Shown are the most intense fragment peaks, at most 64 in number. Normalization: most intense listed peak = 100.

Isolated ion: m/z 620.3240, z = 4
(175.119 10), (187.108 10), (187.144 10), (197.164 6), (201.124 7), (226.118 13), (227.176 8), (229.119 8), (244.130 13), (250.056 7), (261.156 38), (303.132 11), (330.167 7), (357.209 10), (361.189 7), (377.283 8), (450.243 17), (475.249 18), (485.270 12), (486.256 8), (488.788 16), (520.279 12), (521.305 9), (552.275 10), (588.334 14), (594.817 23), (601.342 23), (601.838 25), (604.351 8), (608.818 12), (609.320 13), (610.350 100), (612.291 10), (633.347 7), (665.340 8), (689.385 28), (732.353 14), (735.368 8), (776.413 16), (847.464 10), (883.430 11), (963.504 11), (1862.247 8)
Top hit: KLDEVM(+15.99)KDGAILASNTSTLDVNK 90%
Modified residues: oxidation on M6; Elemental formula: C104H180N28O39S; Calculated monoisotopic mass: 2477.2683 Da; Share of listed intensity explained: 34%; Bond coverage: 10 of 22; Species: Cupriavidus metallidurans
Marked peaks:
(175.119 10) ?, (187.108 10) ?, (187.144 10) ?, (197.164 6) ?, (201.124 7) ?, (226.118 13) ?, (227.176 8) ?, (229.119 8) ?, (244.130 13) y2-NH3+, (250.056 7) ?, (261.156 38) y2+, (303.132 11) SNT internal, (330.167 7) TLD internal, (357.209 10) b3+, (361.189 7) ?, (377.283 8) ?, (450.243 17) ?, (475.249 18) y4+, (485.270 12) ?, (486.256 8) b4+, (488.788 16) ?, (520.279 12) ?, (521.305 9) ?, (552.275 10) b10++, (588.334 14) y5+, (594.817 23) ?, (601.342 23) ?, (601.838 25) ?, (604.351 8) ?, (608.818 12) b11++, (609.320 13) b11++ 13C, (610.350 100) ?, (612.291 10) ?, (633.347 7) ?, (665.340 8) ?, (689.385 28) y6+, (732.353 14) b6+, (735.368 8) ?, (776.413 16) y7+, (847.464 10) ?, (883.430 11) ?, (963.504 11) ?, (1862.247 8) ?

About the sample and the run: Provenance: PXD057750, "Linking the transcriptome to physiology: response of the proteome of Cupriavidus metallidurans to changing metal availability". The sample analysed here came from Cupriavidus metallidurans CH34. Sample details: medium: Tris-buffered mineral salt medium with sodium gluconate. Proteolysis was carried out with trypsin. Recorded with HCD fragmentation (instrument: Orbitrap Exploris 480).